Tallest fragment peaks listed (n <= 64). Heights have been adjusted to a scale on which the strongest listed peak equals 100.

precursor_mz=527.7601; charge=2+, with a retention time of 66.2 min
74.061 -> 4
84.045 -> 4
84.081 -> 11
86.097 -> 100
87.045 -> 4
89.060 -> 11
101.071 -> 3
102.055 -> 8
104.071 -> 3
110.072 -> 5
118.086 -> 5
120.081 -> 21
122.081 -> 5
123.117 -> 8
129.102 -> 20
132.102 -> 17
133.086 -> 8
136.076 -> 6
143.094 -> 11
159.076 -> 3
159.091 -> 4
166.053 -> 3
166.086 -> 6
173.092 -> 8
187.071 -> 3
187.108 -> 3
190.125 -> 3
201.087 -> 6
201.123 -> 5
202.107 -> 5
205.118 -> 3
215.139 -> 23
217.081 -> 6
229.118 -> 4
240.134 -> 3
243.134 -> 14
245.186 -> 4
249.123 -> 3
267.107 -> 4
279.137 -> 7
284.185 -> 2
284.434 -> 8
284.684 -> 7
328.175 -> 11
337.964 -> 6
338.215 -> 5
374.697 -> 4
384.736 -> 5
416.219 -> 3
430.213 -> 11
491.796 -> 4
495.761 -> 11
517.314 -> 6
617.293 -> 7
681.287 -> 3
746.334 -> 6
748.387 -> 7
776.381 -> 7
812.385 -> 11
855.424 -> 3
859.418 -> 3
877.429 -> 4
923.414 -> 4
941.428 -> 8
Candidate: IEKEEFM(+15.99)L
Probability correct: 98%
PTMs: oxidation on M7; Elemental formula: C47H75N9O16S; Precursor mass error: +0.4 ppm; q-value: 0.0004; Protein match: A-kinase anchor protein 11 (AKAP11, Q9UKA4); Location: 1157-1164; Order not shown by the fragments: K3-F6
Assignments: 132.102 is y1+, 279.137 is y2+, 812.385 is y6+, 941.428 is y7+, 243.134 is b2+, 776.381 is b6+, 923.414 is b7+, 877.429 is y7-CH4SO+, 859.418 is b7-CH4SO+, 215.139 is a2+, 748.387 is a6+, 495.761 is parent-CH4SO++, 84.045 is Imm-E-H2O, 84.081 is Imm-K-NH3, 86.097 is Imm-L/I, 102.055 is Imm-E, 120.081 is Imm-F

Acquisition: Organism of origin: Homo sapiens. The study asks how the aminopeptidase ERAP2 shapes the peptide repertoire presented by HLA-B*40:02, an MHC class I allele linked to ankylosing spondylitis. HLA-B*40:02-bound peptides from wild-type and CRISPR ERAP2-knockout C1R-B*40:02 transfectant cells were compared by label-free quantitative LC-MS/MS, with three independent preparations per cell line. HLA class I peptides immunopurified from 1x10^9 cells with W6/32 antibody, eluted with 1% TFA, 5 kDa filtered; Reprosil C18-Aqua capillary column, 180 min 7-40% acetonitrile gradient, Q Exactive Plus data-dependent MS/MS. Recorded for this sample: strain: HMy2.C1R transfected with HLA-B*40:02; material: B lymphoblastoid cells; extract: HLA class I-bound peptides (W6/32 immunoaffinity, acid elution). Take into account that no protease digestion was applied to these peptides. Spectra were acquired by HCD fragmentation.